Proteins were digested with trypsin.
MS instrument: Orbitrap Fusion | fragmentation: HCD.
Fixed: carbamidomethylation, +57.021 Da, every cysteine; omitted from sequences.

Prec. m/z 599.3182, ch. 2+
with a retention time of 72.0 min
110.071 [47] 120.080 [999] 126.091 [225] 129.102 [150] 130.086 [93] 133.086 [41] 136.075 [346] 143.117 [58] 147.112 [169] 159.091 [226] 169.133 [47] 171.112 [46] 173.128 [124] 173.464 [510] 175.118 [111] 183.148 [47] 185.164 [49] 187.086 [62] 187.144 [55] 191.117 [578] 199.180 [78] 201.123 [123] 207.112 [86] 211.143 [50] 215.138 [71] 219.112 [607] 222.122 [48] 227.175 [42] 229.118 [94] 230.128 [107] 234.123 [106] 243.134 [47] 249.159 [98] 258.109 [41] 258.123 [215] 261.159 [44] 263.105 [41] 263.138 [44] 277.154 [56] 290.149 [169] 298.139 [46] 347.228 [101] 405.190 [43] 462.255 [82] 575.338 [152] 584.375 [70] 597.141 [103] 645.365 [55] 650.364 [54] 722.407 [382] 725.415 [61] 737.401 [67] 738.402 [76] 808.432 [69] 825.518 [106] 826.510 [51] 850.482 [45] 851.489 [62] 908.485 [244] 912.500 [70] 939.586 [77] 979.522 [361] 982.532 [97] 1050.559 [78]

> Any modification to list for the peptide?
The answer is no.

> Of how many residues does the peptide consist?
10 residues long.

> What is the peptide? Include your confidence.
FAAWFIDSIK 99%

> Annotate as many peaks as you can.
120.08	immonium F
129.10	y1-H2O
130.09	y1-NH3
147.11	y1
159.09	immonium W
173.13	int. SI-CO
191.12	a2
201.12	int. SI
219.11	b2
229.12	int. ID
230.13	int. AW-CO
258.12	int. AW
261.16	int. FI
290.15	b3
347.23	y3
405.19	int. AWF
462.26	y4
575.34	y5
722.41	y6
908.49	y7
979.52	y8
1050.56	y9